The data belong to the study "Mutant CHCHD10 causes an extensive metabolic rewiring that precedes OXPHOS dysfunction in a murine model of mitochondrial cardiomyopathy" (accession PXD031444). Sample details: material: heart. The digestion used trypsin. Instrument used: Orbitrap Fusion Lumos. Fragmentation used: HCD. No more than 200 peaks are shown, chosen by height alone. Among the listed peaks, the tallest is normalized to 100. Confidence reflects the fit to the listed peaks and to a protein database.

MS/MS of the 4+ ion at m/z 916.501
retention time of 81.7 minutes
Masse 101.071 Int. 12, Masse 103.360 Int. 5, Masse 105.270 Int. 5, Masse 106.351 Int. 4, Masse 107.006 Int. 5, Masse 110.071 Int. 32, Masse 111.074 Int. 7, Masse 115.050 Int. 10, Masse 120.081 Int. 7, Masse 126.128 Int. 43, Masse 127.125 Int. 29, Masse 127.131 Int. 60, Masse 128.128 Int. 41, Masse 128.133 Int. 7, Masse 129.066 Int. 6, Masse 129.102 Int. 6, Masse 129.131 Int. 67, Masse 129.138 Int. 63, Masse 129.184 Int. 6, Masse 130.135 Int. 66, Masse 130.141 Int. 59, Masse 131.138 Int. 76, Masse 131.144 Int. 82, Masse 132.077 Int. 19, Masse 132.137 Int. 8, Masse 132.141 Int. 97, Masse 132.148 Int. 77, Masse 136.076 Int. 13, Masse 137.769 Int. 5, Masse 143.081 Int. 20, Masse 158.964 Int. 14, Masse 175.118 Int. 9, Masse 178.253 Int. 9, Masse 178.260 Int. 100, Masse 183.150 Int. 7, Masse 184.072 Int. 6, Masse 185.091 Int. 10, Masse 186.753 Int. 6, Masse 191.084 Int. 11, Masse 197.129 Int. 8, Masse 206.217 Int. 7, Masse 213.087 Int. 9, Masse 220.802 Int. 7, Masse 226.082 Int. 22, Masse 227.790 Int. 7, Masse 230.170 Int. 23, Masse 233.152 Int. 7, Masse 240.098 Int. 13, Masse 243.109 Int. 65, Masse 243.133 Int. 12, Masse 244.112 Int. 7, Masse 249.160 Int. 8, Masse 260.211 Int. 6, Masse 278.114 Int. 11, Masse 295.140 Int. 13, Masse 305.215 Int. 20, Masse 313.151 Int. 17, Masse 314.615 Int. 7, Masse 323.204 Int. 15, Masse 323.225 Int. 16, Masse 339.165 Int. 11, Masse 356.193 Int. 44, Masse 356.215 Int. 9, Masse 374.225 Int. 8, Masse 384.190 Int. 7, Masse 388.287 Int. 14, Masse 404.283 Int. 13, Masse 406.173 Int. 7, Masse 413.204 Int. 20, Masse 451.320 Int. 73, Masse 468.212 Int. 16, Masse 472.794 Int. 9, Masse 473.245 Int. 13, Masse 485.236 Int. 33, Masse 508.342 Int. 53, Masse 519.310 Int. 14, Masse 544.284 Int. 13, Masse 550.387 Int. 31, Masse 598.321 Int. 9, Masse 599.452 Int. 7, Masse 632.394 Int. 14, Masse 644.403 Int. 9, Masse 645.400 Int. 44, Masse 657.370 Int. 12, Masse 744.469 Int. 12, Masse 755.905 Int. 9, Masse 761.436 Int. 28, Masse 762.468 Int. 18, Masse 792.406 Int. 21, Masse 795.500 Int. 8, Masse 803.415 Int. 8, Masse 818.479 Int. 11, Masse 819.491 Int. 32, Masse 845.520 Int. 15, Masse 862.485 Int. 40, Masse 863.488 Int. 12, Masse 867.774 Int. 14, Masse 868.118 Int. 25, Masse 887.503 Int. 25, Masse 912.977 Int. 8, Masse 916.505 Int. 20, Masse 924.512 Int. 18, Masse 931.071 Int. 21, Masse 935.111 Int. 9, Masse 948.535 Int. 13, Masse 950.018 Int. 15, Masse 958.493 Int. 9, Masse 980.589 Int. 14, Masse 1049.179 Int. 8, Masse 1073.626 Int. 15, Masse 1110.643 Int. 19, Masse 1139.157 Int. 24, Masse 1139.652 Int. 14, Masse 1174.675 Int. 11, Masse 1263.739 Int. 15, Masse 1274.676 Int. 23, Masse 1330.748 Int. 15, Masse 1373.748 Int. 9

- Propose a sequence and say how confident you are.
  NQLEIYNQPSQAGPFDIK(+304.21)EIEVTVHGK(+304.21)
Confidence in the match: 0.99

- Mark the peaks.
  101.071 [Q immonium], 110.071 [H immonium], 111.074 [H immonium M+1], 120.081 [F immonium], 126.128 [reporter ion], 127.125 [reporter ion], 127.131 [reporter ion], 128.128 [reporter ion], 128.133 [reporter ion], 129.131 [reporter ion], 129.138 [reporter ion], 130.135 [reporter ion], 130.141 [reporter ion], 131.138 [reporter ion], 131.144 [reporter ion], 132.137 [reporter ion], 132.141 [reporter ion], 132.148 [reporter ion], 136.076 [Y immonium], 226.082 [b2-NH3], 243.109 [b2], 244.112 [b2 M+1], 295.140 [internal QPS-H2O], 305.215 [cleaved tag], 313.151 [internal QPS], 323.204 [y3 2+], 339.165 [b3-NH3], 356.193 [b3], 356.215 [internal LEI], 384.190 [internal PSQA], 406.173 [internal YNQ], 451.320 [y1], 468.212 [b4-NH3], 472.794 [y6 2+], 485.236 [b4], 508.342 [y2], 598.321 [b5], 645.400 [y3], 744.469 [y4], 845.520 [y5], 887.503 [y19 3+], 931.071 [y11 2+], 1073.626 [y7], 1110.643 [y14 2+], 1139.157 [y15 2+], 1139.652 [y15 2+ M+1], 1174.675 [y16 2+], 1330.748 [y19 2+]

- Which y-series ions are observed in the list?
  y1, y2, y3, y4, y5, y6, y7, y11, y14, y15, y16 and y19.

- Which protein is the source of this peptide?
  Dystrophin (Dmd, P11531), residues 2342 to 2368.

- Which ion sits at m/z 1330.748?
  That's y19 2+ at m/z 1330.748, in other words the last 19 residues (PSQAGPFDIKEIEVTVHGK), charge 2+.

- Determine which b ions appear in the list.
  b2, b3, b4 and b5.